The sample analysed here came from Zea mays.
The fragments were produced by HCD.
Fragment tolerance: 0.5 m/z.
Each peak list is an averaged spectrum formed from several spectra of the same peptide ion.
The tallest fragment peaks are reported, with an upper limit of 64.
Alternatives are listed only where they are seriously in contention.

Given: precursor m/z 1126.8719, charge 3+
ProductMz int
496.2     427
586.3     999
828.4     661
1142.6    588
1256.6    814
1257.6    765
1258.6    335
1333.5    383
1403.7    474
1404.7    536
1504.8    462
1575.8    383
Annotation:
- y5, 586.3
- y7 +LE, 828.4
- y10 +NAE, 1142.6
- y11 +N[Deamidated], 1257.6
- y12 +F, 1404.7
- b12, 1333.5
- a5, 496.2
- y11 isotope, 1258.6
Peptide call: GYGFVTFSSEEEVEAAVATFN[Deamidated]NAELEGQLIR
Confidence in the match: 50%
Also possible: GYGFVTFSSEEEVEAAVATFNN[Deamidated]AELEGQLIR - 10%; something unlisted - 40%
The peaks do not settle the modification site.